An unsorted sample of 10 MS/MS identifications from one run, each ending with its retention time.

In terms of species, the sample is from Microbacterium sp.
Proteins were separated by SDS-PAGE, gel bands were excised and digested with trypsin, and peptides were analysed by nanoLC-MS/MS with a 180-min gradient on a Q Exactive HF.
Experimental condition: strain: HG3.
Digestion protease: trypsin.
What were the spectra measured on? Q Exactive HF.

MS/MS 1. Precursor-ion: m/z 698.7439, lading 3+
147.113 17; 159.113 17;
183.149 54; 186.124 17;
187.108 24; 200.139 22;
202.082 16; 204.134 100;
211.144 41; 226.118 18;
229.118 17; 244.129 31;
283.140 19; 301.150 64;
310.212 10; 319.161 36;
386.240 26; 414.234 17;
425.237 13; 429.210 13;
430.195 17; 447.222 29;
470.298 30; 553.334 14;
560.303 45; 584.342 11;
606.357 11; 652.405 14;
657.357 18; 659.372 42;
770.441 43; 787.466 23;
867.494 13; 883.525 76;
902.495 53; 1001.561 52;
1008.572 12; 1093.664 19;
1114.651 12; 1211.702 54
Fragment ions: 147.113 y1 +K | 204.134 y2 +G | 319.161 y3 +D | 447.222 y4 +Q | 560.303 y5 +I | 659.372 y6 +V | 787.466 y7 +K | 902.495 y8 +D | 1001.561 y9 +V | 1114.651 y10 +I | 1211.702 y11 +P | 606.357 y11²⁺ | 187.108 b2 +VS | 301.150 b3 +N | 414.234 b4 +I | 657.357 b6 +KD | 770.441 b7 +L | 883.525 b8 +L | 1093.664 b10 +PI | 186.124 y2-H2O | 429.210 y4-H2O | 430.195 y4-NH3 | 283.140 b3-H2O | 159.113 a2 | 386.240 a4 | 183.149 LP-CO internal | 202.082 SN internal | 211.144 LP internal | 229.118 DL internal | 244.129 KD internal | 310.212 PIV internal | 425.237 PIVD internal | 470.298 IKDL internal | 553.334 PIVDK internal | 652.405 PIVDKV internal
Proposed sequence: VSNIKDLLPIVDKVIQDGK 99%
RT: 91.0 min

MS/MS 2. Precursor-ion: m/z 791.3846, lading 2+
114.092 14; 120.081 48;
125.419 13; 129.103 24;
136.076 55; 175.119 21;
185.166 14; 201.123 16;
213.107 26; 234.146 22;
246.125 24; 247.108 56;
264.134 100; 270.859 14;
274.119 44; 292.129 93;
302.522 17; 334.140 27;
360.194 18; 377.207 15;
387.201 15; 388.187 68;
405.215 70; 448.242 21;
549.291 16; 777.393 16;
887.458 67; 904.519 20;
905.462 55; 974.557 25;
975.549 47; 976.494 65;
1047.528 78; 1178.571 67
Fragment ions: 234.146 y2 +SK | 549.291 y5 +SDI | 777.393 y7 +DL | 905.462 y9 +GA | 976.494 y10 +A | 1047.528 y11 +A | 388.187 b3 +(pyro)-QYI | 129.103 y1-H2O | 887.458 y9-H2O | 247.108 a2 | 360.194 a3 | 136.076 imm Y
Proposed sequence: (pyro)-QYIM(ox)AAGADLSDISK 90%
RT: 67.6 min

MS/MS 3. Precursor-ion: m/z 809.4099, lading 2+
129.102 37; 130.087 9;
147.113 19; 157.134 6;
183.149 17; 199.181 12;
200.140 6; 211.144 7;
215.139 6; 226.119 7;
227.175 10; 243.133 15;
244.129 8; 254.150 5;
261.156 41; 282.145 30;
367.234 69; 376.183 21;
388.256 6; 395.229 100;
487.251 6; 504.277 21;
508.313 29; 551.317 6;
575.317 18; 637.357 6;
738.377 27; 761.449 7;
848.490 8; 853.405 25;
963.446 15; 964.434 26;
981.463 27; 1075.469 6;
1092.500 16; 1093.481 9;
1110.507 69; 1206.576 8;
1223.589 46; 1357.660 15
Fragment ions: 147.113 y1 +K | 261.156 y2 +N | 376.183 y3 +D | 504.277 y4 +K | 575.317 y5 +A | 738.377 y6 +Y | 853.405 y7 +D | 981.463 y8 +Q | 1110.507 y9 +E | 1223.589 y10 +L | 282.145 b3 +(pyro)-QVA | 395.229 b4 +L | 508.313 b5 +L | 637.357 b6 +E | 1357.660 b12 | 129.102 y1-H2O | 130.087 y1-NH3 | 244.129 y2-NH3 | 487.251 y4-NH3 | 963.446 y8-H2O | 964.434 y8-NH3 | 1092.500 y9-H2O | 1093.481 y9-NH3 | 254.150 a3 | 367.234 a4 | 199.181 LL-CO internal | 200.140 AK internal | 215.139 LE-CO internal | 227.175 LL internal | 243.133 LE internal
Proposed sequence: (pyro)-QVALLEQDYAKDNK 99%
RT: 67.3 min

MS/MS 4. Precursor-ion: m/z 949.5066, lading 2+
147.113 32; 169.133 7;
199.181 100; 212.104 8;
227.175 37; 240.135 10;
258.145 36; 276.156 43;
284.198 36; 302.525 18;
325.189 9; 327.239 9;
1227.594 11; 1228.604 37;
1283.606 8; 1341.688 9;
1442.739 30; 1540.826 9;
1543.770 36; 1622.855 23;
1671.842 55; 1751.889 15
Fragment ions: 147.113 y1 +K | 276.156 y2 +E | 1228.604 y9 | 1341.688 y10 +L | 1442.739 y11 +T | 1543.770 y12 +T | 1671.842 y14 +GA | 227.175 b2 +LI | 284.198 b3 +G | 1622.855 b14 | 1751.889 b15 +E | 258.145 y2-H2O | 199.181 a2
Proposed sequence: LIGATTLDEYREFIEK 90%
RT: 75.6 min

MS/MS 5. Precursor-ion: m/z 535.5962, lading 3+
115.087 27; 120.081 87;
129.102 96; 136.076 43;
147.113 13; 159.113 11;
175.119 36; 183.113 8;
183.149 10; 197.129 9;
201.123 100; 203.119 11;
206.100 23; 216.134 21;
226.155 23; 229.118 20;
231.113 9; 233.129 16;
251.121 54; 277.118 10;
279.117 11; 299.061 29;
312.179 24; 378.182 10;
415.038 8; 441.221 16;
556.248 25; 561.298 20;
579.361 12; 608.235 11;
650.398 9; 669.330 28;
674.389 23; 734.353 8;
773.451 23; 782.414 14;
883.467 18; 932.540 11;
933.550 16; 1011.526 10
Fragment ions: 175.119 y1 +R | 312.179 y2 +H | 441.221 y3 +E | 556.248 y4 +D | 669.330 y5 +I | 782.414 y6 +L | 883.467 y7 +T | 1011.526 y8 +Q | 279.117 b2 +MF | 251.121 a2 | 120.081 imm F
Proposed sequence: MFESVQTLIDEHR 99%
RT: 69.1 min

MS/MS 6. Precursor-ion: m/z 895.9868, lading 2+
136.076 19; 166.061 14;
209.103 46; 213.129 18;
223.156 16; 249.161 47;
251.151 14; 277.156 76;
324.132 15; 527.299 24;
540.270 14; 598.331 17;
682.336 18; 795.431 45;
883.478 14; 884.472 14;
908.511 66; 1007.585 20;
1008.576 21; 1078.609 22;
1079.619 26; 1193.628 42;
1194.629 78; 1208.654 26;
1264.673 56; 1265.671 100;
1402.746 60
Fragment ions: 540.270 y5 | 682.336 y7 +AA | 795.431 y8 +L | 908.511 y9 +I | 1007.585 y10 +V | 1078.609 y11 +A | 1193.628 y12 +D | 1264.673 y13 +A | 277.156 b2 +YL | 527.299 b4 +IH | 598.331 b5 +A | 883.478 b8 +DAV | 249.161 a2 | 209.103 HA internal | 223.156 IH-CO internal | 251.151 IH internal | 324.132 HAD internal | 136.076 imm Y | 1079.619 y11 iso1
Proposed sequence: YLIHADAVILAAGGHNR 99%
RT: 50.0 min

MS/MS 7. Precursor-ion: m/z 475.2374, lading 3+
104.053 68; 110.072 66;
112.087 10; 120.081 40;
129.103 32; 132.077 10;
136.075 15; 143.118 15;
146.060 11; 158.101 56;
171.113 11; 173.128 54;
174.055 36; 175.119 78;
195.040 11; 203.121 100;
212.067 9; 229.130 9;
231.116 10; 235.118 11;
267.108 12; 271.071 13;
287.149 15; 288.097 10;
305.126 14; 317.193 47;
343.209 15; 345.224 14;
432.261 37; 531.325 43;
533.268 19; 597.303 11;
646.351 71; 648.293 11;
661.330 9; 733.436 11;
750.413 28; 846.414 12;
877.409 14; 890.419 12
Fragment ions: 175.119 y1 +R | 317.193 y3 +AA | 533.268 y5 +TD | 648.293 y6 +D | 890.419 y8 +IE | 597.303 y10²⁺ +FR | 231.116 b2 +MV | 229.130 y2-NH3 | 203.121 a2 | 104.053 imm M | 112.087 imm R-NH3 | 120.081 imm F
Proposed sequence: MVFRIEDTDAAR 99%
RT: 41.0 min

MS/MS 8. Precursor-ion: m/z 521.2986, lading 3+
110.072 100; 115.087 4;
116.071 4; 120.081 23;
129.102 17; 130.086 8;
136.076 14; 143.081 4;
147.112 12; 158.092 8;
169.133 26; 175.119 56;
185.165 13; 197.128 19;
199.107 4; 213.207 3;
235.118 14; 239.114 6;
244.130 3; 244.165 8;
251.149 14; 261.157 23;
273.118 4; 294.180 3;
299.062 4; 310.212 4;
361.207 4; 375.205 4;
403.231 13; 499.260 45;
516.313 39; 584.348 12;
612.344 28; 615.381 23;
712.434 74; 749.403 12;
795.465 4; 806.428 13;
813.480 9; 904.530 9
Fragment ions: 175.119 y1 +R | 403.231 y3 +LD | 516.313 y4 +L | 615.381 y5 +V | 712.434 y6 +P | 813.480 y7 +T | 499.260 b4 | 612.344 b5 +I | 749.403 b6 +H | 375.205 b6²⁺ | 158.092 y1-NH3 | 273.118 y2-NH3 | 795.465 y7-H2O | 584.348 a5 | 169.133 PV-CO internal | 197.128 PV internal | 199.107 TP internal | 239.114 HT internal | 251.149 IH internal | 310.212 PVL internal | 110.072 imm H
Proposed sequence: NLRDIHTPVLLDR 99%
RT: 42.4 min

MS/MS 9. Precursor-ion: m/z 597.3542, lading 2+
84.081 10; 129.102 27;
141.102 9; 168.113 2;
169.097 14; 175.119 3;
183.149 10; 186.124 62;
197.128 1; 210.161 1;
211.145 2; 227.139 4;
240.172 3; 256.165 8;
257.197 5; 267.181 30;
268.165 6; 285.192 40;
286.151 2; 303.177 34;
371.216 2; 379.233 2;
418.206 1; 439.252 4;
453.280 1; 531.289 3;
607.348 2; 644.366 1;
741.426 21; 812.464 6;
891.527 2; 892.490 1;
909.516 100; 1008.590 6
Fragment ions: 175.119 y1 +R | 303.177 y2 +Q | 418.206 y3 +D | 531.289 y4 +I | 741.426 y6 +PI | 371.216 y6²⁺ | 812.464 y7 +A | 909.516 y8 +P | 1008.590 y9 +V | 186.124 b2 +GK | 285.192 b3 +V | 453.280 b5 +PA | 891.527 b9 | 286.151 y2-NH3 | 892.490 y8-NH3 | 168.113 b2-H2O | 169.097 b2-NH3 | 267.181 b3-H2O | 268.165 b3-NH3 | 257.197 a3 | 183.149 PI-CO internal | 197.128 VP internal | 211.145 PI internal | 379.233 PAPI internal | 439.252 PIID internal | 607.348 PAPIID internal | 84.081 imm K-NH3
Proposed sequence: GKVPAPIIDQR 99%
RT: 20.4 min

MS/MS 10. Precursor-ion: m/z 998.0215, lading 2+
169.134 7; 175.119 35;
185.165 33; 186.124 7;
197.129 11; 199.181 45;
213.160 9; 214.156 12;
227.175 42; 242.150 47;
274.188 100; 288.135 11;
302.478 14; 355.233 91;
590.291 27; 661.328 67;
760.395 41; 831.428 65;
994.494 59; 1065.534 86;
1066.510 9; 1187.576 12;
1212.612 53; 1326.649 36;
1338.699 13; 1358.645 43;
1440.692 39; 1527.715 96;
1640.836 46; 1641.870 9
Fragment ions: 175.119 y1 +R | 274.188 y2 +V | 590.291 y5 +SND | 661.328 y6 +A | 760.395 y7 +V | 831.428 y8 +A | 994.494 y9 +Y | 1065.534 y10 +A | 1212.612 y11 +F | 1326.649 y12 +N | 1440.692 y13 +N | 1527.715 y14 +S | 227.175 b2 +IL | 355.233 b3 +Q | 199.181 a2 | 214.156 LQ-CO internal | 242.150 LQ internal
Proposed sequence: ILQLSNNFAYAVASNDVR 99%
RT: 82.8 min